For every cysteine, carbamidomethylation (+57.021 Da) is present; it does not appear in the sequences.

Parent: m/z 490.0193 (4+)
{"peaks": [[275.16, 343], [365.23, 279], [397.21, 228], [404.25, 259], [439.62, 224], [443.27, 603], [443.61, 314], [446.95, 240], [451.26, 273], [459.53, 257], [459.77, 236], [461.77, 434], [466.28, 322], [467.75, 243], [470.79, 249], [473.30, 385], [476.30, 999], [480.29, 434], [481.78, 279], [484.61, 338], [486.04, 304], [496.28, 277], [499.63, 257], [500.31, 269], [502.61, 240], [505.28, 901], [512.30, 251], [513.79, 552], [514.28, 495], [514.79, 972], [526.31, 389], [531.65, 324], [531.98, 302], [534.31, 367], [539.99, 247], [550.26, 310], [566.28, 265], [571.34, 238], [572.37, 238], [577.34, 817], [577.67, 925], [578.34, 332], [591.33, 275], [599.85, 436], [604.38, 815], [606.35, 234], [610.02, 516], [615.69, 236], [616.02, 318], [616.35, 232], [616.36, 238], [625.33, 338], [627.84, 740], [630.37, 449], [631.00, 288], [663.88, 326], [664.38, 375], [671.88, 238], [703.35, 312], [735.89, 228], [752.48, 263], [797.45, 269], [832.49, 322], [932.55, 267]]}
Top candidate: NIHHKPGGGQVEVKSEKL (confidence 99%)
Mass error: -3.1 ppm
Backbone bonds with an ion: 9 of 17
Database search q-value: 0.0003
Measured neutral mass: 1956.048 Da
Stretches of unproven order: N1-I2, H4-K5, G7-Q10, S15-L18
Peak assignments: 476.30 -> y4; 604.38 -> y5; 703.35 -> y6; 832.49 -> y7; 616.02 -> y12^2; 664.38 -> y13^2; 531.98 -> y15^3; 577.67 -> y16^3; 365.23 -> b3; 630.37 -> b5; 513.79 -> b10^2; 627.84 -> b12^2

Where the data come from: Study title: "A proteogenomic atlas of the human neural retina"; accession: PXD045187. Species of origin: Homo sapiens. Sample details: material: neural retina; clinical group: healthy (no visual impairment). The protease used was chymotrypsin. The mass spectrometer was timsTOF Pro 2. Fragment m/z values are accurate only to about 0.5.